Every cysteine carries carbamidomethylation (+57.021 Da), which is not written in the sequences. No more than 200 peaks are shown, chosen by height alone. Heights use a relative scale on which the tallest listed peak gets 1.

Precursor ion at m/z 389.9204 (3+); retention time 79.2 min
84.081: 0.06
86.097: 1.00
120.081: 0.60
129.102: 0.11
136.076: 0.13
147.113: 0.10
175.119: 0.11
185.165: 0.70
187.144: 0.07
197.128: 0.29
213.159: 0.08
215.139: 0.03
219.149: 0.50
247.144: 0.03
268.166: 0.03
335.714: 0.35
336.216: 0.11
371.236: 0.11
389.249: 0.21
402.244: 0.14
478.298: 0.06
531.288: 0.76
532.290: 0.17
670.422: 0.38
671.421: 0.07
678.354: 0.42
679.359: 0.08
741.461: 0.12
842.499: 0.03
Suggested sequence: VILTAPGKGALK (90%)
Modifications: none | Intensity explained: 54% | Backbone bonds with an ion: 5 of 11 | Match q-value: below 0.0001 | Observed mass: 1166.739 Da
Peak labels: 86.097 -> L/I immonium, 185.165 -> a2, 670.422 -> y7, 335.714 -> y7^2+, 197.128 -> int. LT-H2O, 741.461 -> y8, 371.236 -> y8^2+, 129.102 -> y1-H2O, 336.216 -> y7^2+ isotope, 147.113 -> y1, 213.159 -> b2, 187.144 -> int. LT-CO, 671.421 -> y7 isotope, 478.298 -> y10^2+, 84.081 -> K-NH3 immonium, 215.139 -> int. LT, 842.499 -> y9

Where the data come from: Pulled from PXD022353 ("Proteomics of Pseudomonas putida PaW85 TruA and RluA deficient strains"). Sample organism: Pseudomonas putida KT2440. Sample conditions: strain: PaW85 (KT2440 isogenic); material: whole cells; genotype: wild type; medium: M9 glucose + casamino acids; time: mid-log phase. Proteolysis: trypsin. MS/MS acquired on LTQ Orbitrap XL.